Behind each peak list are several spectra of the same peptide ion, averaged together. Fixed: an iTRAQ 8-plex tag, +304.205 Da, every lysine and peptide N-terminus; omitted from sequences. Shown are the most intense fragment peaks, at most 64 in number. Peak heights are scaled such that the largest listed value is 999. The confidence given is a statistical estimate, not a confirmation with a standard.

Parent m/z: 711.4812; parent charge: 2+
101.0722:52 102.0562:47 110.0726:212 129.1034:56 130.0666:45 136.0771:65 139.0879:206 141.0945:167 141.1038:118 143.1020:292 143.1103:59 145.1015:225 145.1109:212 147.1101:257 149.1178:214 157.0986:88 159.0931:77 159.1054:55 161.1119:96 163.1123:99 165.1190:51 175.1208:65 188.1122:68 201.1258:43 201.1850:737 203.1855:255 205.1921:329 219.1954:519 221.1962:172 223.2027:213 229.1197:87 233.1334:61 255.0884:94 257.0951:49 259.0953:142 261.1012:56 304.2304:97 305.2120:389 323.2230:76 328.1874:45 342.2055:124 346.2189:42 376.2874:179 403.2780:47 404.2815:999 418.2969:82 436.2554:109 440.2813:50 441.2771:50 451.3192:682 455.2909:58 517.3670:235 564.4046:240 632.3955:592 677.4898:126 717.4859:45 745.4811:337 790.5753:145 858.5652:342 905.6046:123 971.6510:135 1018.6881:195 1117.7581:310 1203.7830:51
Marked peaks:
305.2120 → cleaved tag
342.2055 → IDL internal
376.2874 → a1
404.2815 → b1
451.3192 → y1
455.2909 → IDLL internal
517.3670 → b2
564.4046 → y2
632.3955 → b3
677.4898 → y3
717.4859 → a4
745.4811 → b4
790.5753 → y4
858.5652 → b5
905.6046 → y5
971.6510 → b6
1018.6881 → y6
ID: VIDLLIK, 0.99
Modifications: only the fixed ones; Monoisotopic mass: 1420.9479 Da; Share of listed intensity explained: 43%

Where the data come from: Sample origin: Escherichia coli. Fragmentation was carried out by HCD.